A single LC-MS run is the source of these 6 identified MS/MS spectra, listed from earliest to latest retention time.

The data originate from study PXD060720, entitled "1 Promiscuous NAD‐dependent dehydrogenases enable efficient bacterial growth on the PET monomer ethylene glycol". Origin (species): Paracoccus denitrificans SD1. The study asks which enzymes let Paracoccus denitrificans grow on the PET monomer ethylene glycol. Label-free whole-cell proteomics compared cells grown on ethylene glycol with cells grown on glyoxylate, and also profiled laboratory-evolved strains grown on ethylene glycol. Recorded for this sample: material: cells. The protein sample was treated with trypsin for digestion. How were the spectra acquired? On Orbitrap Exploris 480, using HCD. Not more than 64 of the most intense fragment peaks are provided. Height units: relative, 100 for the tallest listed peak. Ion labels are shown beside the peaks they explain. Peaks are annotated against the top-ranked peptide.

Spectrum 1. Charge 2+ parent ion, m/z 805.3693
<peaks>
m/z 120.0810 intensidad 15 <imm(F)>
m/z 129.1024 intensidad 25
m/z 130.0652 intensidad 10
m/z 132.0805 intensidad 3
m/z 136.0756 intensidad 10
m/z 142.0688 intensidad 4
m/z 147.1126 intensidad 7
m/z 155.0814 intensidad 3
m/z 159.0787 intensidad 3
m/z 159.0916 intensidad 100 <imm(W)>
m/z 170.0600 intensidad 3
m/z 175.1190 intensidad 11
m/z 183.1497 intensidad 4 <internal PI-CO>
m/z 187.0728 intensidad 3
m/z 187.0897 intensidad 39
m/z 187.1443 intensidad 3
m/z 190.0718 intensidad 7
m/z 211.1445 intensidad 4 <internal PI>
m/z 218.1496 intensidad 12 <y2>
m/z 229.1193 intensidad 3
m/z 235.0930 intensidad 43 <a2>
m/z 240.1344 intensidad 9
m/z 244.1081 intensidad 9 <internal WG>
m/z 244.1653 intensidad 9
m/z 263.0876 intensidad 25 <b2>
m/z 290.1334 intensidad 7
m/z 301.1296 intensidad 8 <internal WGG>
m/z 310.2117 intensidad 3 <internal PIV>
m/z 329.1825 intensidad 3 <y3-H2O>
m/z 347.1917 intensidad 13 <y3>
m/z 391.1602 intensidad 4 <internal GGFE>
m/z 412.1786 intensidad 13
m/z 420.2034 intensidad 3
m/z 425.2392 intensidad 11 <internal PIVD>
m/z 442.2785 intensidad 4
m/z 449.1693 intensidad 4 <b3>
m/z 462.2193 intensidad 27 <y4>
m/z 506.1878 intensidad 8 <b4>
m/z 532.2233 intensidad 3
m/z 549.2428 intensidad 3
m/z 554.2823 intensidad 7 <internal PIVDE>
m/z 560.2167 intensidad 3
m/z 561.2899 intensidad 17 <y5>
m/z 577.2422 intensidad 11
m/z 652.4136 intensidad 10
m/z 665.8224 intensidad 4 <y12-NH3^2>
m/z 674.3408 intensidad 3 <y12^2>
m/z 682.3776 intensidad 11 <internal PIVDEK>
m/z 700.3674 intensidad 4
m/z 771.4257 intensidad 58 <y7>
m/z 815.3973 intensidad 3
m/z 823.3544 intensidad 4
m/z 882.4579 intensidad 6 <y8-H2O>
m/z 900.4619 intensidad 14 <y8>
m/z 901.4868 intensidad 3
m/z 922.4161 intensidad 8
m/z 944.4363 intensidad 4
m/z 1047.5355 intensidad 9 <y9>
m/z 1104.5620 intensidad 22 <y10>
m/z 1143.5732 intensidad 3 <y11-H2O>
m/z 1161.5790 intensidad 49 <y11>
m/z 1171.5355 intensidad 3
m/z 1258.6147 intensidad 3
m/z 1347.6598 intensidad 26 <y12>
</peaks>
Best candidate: MMWGGFEPIVDEKA
Confidence: high, 99%
Competing matches: none
Mass error: -4.7 ppm; Bond coverage: 10 of 13; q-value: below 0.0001; Measured neutral mass: 1608.724 Da; Residues the ladder does not order: P8-I9, K13-A14

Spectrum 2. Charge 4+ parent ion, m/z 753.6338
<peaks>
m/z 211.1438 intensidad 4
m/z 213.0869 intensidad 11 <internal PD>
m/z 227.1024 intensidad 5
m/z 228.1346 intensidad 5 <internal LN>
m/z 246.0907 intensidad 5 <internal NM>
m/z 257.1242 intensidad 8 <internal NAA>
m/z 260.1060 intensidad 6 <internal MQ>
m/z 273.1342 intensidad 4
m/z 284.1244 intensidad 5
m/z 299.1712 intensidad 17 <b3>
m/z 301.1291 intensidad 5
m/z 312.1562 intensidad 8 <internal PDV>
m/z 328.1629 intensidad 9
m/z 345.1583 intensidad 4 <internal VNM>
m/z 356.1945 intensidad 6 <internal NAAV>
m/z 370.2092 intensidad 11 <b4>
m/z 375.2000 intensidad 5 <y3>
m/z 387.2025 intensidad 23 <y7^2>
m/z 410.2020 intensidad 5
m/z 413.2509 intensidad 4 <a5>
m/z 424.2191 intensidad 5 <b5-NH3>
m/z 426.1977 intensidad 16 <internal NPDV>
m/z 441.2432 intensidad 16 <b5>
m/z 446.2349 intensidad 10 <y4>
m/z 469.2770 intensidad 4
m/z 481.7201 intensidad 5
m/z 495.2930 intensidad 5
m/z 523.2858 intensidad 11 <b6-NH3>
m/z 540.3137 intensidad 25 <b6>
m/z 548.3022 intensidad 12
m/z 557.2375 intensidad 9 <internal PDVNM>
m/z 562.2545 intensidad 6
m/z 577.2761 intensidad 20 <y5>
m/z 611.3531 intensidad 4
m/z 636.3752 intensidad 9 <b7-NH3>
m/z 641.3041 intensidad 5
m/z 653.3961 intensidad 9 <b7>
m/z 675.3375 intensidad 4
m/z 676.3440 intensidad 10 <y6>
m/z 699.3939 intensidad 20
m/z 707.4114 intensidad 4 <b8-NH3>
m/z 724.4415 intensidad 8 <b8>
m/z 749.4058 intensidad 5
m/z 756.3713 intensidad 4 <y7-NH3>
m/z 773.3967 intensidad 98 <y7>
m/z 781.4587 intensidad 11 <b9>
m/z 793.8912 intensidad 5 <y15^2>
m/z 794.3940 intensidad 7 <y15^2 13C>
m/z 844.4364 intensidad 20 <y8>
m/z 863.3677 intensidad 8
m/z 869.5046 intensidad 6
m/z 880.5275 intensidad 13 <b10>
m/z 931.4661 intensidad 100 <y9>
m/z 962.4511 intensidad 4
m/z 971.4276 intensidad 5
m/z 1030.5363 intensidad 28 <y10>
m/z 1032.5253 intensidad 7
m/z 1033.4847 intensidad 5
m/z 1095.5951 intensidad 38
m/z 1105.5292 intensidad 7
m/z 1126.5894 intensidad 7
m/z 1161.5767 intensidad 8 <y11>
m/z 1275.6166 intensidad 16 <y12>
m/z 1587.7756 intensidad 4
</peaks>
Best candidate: ALNAAVIAGVMQATNPDVNMVSAPVMAAER
Confidence: high, 99%
Competing matches: none
Mass error: +0.8 ppm; Bond coverage: 19 of 29; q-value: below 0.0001; Measured neutral mass: 3010.506 Da; Residues the ladder does not order: A1-N3, M11-N15, P16-V18, A28-R30

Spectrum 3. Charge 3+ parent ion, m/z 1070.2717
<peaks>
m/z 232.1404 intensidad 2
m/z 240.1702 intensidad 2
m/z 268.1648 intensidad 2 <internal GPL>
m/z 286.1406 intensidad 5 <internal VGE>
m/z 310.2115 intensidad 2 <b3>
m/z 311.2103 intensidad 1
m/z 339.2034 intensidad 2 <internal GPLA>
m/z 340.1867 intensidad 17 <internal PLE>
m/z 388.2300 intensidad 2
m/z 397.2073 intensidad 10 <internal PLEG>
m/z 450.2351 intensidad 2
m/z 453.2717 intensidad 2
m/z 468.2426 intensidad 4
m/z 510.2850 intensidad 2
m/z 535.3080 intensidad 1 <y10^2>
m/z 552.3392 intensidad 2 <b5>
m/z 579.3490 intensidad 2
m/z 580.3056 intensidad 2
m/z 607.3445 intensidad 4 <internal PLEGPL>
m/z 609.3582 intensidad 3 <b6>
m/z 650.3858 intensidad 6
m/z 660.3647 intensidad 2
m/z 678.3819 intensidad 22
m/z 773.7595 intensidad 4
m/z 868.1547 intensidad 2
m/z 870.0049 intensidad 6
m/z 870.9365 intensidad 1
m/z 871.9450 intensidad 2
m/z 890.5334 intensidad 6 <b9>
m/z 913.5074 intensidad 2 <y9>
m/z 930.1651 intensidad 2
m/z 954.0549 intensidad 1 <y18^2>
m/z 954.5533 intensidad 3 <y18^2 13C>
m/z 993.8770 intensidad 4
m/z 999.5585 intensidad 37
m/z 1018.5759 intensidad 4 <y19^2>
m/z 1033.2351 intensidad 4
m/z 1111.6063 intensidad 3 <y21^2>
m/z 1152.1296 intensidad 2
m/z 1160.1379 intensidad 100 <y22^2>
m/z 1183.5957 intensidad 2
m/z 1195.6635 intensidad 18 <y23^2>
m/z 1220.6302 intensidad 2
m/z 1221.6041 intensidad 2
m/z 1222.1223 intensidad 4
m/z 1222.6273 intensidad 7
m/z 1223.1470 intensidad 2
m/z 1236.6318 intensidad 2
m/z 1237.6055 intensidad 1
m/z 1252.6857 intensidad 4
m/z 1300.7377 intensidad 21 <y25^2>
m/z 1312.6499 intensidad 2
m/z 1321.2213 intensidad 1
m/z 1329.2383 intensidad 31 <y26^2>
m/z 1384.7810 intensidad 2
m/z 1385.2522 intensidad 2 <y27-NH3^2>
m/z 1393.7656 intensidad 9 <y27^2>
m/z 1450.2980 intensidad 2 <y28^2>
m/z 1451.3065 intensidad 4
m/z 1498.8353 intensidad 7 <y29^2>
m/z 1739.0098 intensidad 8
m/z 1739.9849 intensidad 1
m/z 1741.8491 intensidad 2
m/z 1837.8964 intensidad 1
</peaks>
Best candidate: IVPLEGPLAPGEEGLVQLVLDRPLAATVGER
Confidence: fairly high, 90%
Competing matches: none
Mass error: +2.0 ppm; Bond coverage: 12 of 30; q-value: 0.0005; Measured neutral mass: 3207.793 Da; Residues the ladder does not order: I1-V2, P7-L8, G11-E12, G14-D21, P23-R31

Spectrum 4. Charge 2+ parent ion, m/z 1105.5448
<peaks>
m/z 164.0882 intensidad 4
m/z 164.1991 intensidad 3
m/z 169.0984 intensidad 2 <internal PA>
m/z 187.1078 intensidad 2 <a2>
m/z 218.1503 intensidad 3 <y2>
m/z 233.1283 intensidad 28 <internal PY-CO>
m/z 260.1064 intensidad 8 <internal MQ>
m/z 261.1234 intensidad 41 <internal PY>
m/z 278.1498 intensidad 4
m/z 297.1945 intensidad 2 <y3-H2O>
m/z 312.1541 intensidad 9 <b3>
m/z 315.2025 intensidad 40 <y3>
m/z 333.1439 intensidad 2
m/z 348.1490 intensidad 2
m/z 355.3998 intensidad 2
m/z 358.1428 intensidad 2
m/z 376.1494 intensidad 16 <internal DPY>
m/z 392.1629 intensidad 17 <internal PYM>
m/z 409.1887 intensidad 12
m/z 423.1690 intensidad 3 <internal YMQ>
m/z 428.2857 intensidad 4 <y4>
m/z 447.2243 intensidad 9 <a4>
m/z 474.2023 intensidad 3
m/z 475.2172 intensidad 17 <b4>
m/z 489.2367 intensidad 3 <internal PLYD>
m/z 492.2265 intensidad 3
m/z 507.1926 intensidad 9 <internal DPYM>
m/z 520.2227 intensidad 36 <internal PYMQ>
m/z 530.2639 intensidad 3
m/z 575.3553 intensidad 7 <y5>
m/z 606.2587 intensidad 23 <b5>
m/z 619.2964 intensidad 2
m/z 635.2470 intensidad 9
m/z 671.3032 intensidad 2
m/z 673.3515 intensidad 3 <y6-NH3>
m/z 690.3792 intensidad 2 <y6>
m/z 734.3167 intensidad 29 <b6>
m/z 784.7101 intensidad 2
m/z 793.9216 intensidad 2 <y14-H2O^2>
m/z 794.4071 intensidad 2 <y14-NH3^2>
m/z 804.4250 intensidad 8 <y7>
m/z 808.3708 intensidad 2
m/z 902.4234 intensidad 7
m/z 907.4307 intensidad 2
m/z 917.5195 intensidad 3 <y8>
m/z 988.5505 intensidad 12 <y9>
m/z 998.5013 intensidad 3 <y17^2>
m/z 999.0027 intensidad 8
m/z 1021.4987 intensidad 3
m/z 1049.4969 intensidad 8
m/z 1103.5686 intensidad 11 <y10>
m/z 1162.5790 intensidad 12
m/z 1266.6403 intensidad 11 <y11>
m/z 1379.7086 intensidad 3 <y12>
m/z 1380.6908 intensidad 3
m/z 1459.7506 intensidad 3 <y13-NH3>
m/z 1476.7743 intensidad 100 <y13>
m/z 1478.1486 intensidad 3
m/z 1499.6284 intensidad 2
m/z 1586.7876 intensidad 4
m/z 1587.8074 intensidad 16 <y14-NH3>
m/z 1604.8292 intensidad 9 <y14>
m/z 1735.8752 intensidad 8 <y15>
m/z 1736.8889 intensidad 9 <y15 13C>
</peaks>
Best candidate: VDPYMQPLYDALNDFLPAK
Confidence: high, 99%
Competing matches: none
Mass error: -0.7 ppm; Bond coverage: 16 of 18; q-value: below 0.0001; Measured neutral mass: 2209.075 Da; Residues the ladder does not order: V1-D2, A18-K19

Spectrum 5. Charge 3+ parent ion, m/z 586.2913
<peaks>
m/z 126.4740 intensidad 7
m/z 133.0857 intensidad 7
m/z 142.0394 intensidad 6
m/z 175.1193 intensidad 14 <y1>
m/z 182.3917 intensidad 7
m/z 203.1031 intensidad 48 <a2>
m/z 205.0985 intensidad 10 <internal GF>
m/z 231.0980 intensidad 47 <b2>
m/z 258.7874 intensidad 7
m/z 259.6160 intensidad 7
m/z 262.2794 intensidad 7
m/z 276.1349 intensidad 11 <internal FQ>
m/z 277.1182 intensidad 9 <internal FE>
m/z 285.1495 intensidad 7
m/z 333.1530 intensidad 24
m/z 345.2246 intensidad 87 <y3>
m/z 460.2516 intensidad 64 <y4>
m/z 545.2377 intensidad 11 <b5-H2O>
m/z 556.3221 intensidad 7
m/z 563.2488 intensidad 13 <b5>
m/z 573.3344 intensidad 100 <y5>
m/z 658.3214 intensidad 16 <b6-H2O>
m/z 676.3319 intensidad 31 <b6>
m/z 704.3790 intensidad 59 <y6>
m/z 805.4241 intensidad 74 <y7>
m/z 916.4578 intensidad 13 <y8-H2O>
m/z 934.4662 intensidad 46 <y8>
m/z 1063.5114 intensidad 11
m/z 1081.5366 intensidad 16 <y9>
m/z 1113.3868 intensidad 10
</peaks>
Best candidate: TEGFQLFETMLDGLR
Confidence: high, 99%
Competing matches: none
Mass error: +1.1 ppm; Bond coverage: 10 of 14; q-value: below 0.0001; Measured neutral mass: 1755.852 Da; Residues the ladder does not order: T1-E2, G3-Q5, G13-L14

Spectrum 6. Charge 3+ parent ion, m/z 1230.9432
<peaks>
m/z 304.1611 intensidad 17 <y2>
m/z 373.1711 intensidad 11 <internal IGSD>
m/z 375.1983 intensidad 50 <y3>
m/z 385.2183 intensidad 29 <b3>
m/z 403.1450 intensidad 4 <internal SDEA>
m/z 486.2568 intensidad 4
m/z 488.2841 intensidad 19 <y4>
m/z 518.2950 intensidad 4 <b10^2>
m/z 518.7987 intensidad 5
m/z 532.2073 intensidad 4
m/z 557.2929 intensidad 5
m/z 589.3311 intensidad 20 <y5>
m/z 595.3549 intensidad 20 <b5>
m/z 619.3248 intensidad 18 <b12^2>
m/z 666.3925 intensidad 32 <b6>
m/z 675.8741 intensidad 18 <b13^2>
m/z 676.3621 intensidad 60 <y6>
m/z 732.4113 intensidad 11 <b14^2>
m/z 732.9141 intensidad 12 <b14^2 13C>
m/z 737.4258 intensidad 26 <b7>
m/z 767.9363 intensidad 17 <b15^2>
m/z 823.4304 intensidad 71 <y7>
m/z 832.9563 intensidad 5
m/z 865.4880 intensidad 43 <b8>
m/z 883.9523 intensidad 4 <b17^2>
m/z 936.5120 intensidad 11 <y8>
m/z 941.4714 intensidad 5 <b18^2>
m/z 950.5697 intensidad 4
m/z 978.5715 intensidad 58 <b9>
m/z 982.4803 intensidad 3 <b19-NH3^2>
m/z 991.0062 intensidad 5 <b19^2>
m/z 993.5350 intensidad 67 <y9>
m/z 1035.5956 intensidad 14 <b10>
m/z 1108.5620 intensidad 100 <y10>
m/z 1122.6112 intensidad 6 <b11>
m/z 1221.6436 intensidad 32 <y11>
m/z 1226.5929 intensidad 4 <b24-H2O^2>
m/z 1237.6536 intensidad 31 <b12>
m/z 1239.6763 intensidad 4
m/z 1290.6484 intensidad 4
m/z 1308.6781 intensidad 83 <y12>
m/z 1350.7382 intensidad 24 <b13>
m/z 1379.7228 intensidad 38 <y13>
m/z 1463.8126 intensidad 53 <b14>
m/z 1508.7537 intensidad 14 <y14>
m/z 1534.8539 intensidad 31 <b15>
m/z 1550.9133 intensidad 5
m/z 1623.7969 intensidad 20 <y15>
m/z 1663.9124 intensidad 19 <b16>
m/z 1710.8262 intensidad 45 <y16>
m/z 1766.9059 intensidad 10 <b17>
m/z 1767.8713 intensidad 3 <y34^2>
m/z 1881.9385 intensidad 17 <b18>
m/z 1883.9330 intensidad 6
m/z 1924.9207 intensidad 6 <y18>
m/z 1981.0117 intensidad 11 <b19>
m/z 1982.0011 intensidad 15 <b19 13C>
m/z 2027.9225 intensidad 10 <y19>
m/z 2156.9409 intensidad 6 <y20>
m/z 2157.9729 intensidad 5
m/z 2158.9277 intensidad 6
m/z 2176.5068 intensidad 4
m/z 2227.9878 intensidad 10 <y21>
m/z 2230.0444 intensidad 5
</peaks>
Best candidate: RVEPLAAQIGSDLLAECDVSDEASIDGLFSTIAER
Confidence: fairly high, 90%
Competing matches: none
Measured neutral mass: 3689.808 Da